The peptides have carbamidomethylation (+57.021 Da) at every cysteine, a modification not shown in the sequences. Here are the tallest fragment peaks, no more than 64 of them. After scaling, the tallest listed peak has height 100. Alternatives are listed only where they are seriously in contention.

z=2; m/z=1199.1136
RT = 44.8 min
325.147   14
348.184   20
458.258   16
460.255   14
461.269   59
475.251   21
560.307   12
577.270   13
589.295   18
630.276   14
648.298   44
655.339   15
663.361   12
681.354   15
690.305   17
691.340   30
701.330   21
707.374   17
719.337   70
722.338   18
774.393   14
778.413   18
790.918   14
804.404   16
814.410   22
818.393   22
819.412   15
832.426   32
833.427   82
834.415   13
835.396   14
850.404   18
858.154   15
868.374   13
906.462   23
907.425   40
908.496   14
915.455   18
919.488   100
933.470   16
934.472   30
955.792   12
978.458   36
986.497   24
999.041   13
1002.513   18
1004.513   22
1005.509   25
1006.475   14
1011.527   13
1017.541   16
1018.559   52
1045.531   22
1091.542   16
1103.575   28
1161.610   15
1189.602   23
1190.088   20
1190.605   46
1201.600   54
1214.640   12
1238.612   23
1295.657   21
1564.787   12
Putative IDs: {"FVEVNTQNILFIAGGAFDGVER with an M+1 precursor": "probable", "FVEVNTKDILFIAGGAFDGVER": "unlikely"}
More than one sequence is compatible with the scan.
Modifications: none
Calculated monoisotopic mass: 2395.2172 Da
Share of listed intensity explained: 21%
Backbone bonds with an ion: 11 of 21
Fragment ions (first sequence):
| m/z | ion |
|---|---|
| 348.184 | a3 |
| 460.255 | y4 |
| 475.251 | b4 |
| 589.295 | b5 |
| 722.338 | y6 |
| 818.393 | b7 |
| 850.404 | y8 |
| 907.425 | y9 |
| 978.458 | y10 |
| 1002.513 | y19-NH3²⁺ |
| 1045.531 | b9 |
| 1091.542 | y11 |
| 1189.602 | precursor-H2O²⁺ |
| 1190.088 | precursor-NH3²⁺ |
| 1238.612 | y12 |
Likely interfering peptide: M[Oxidation]NTITAAITAVGGYVPDFVLSNK, charge 2, m/z 1199.62; its peaks: y4 461.269, b6 648.298, b7 719.337, y8 919.488, b9 933.470, b11 1103.575, y12 1295.657

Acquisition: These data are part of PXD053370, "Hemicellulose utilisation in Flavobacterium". In terms of species, the sample is from Flavobacterium sp. F52. Sample details: material: whole cells; medium: minimal A medium with glucose. Protein digestion was performed with trypsin. Spectra were acquired on Orbitrap Fusion.